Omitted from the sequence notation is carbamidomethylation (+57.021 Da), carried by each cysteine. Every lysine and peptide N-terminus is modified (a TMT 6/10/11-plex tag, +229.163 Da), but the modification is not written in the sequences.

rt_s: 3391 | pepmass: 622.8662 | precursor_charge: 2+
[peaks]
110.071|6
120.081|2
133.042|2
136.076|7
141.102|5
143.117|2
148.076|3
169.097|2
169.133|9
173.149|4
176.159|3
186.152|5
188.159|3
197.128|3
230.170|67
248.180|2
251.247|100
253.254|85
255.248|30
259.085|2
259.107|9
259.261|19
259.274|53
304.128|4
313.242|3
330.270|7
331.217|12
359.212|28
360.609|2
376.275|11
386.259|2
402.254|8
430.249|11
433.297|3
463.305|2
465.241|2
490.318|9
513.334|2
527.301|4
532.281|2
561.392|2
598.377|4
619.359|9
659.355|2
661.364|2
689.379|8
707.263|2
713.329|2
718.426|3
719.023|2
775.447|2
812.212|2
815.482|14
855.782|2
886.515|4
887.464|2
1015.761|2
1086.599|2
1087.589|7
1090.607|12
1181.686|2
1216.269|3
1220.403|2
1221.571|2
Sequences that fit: {"EAPVENK": "99%"}
PTMs: only the fixed ones
Chemical formula: C49[13C]8H95N11[15N]2O17
Monoisotopic mass: 1243.7178 Da
Explained intensity: 29%
Bonds covered: 6 of 6
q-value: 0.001
From protein: JmjC domain-containing protein (MGAL_10B081135, A0A8B6BTR0)
Position in protein: 89-95
Peak identities: [(230.170, "cleaved tag"), (331.217, "a1"), (359.212, "b1"), (376.275, "y1"), (402.254, "a2"), (430.249, "b2"), (490.318, "y2"), (527.301, "b3"), (619.359, "y3"), (718.426, "y4"), (815.482, "y5"), (886.515, "y6")]

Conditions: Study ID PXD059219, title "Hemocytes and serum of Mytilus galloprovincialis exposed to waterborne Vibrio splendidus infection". Species sampled: Mytilus galloprovincialis. Hemolymph pools centrifuged into hemocytes and serum; urea/thiourea/CHAPS lysis, acetone precipitation, TCEP/IAA, trypsin digestion; TMT-10plex labelling (5 control, 5 infected), high-pH reversed-phase fractionation into 8 fractions; nanoLC-MS/MS on LTQ-Orbitrap Elite. Sample conditions: run type: fraction series; material: hemocytes; tmt mix: 5 control and 5 Vibrio splendidus infected pools; fraction: high pH fraction 3. The protease used was trypsin. Source instrument: LTQ Orbitrap Elite.